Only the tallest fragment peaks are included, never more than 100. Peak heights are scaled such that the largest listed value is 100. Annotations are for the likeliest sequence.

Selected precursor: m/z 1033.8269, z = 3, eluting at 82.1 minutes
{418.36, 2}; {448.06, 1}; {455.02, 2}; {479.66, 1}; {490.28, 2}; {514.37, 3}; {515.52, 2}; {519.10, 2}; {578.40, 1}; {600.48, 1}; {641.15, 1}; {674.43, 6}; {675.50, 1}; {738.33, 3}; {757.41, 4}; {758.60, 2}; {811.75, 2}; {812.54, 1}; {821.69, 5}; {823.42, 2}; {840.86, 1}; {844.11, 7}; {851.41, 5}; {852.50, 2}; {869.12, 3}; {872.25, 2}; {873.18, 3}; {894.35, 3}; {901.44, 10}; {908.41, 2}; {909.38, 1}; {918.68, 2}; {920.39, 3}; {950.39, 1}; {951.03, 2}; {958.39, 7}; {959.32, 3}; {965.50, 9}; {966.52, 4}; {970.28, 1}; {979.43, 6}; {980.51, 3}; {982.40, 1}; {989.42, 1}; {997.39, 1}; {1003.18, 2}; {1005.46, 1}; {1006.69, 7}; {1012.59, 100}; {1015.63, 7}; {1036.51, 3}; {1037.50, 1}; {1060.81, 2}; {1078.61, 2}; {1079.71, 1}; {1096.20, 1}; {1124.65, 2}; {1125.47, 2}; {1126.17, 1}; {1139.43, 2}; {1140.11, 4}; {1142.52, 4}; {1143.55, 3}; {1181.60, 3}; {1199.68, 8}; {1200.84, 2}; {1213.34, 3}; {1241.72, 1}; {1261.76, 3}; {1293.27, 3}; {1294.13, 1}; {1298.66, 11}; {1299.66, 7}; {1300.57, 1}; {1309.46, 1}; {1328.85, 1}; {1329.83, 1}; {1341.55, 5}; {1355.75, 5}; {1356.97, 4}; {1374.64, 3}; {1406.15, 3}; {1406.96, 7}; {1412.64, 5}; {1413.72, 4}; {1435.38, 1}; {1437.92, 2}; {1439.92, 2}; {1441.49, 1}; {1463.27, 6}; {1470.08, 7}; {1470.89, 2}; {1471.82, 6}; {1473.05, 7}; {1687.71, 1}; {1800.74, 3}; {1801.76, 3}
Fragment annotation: 514.37 is y4, 674.43 is y5 +C[Carbamidomethyl], 958.39 is y7 +HM[Oxidation], 1142.52 is y9 +IA, 844.11 is y14²⁺, 1800.74 is y16 +GG, 418.36 is b1 +[TMTpro]-I, 738.33 is b3 +C[Carbamidomethyl]C[Carbamidomethyl], 851.41 is b4 +I, 979.43 is b6 +GA, 1036.51 is b7 +G, 1199.68 is b8 +Y, 1298.66 is b9 +V, 1355.75 is b10 +G, 1412.64 is b11 +G, 1213.34 is b20²⁺, 1293.27 is b21²⁺ +C[Carbamidomethyl], 1406.15 is b23²⁺ +PE, 1012.59 is y8-NH3, 1125.47 is y9-NH3, 675.50 is y5 isotope, 852.50 is b4 isotope, 959.32 is y7 isotope, 980.51 is b6 isotope, 1037.50 is b7 isotope, 1143.55 is y9 isotope, 1200.84 is b8 isotope, 1299.66 is b9 isotope, 1413.72 is b11 isotope, 1801.76 is y16 isotope
Hits: {"[TMTpro]-IC[Carbamidomethyl]C[Carbamidomethyl]IGAGYVGGPTC[Carbamidomethyl]SVIAHM[Oxidation]C[Carbamidomethyl]PEIR isolated at M+1": "99%"}
Calculated monoisotopic mass: 3097.4601 Da
Share of listed intensity explained: 55%
Taxon: Homo sapiens
Observed mass: 3098.459 Da (M+1 peak)
Order not fixed by the main ion series: G5-A6, P12-V16, I17-A18, H19-M20, P22-E23, I24-R25

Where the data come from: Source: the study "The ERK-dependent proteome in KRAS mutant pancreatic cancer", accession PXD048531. Material from Homo sapiens was analysed. The study maps ERK-dependent protein and phosphosite changes in KRAS mutant pancreatic cancer cell lines treated with the selective ERK1/2 inhibitor SCH772984 or DMSO for 1 and 24 h. Each cell line forms one TMTpro 16-plex set (quadruplicates per condition and time), fractionated by high-pH reversed phase and analysed for global proteome and Fe-NTA/TiO2-enriched phosphoproteome. Sample conditions: material: cultured cells; health: pancreatic ductal adenocarcinoma (KRAS mutant); extract: total peptides (global proteome); multiplexed conditions: SCH772984 1 uM vs vehicle (DMSO), 1 h and 24 h; fraction: 16. Proteolysis was carried out with trypsin. Run on Orbitrap Fusion Lumos, fragmented with CID. Fragment tolerance: 0.5 m/z.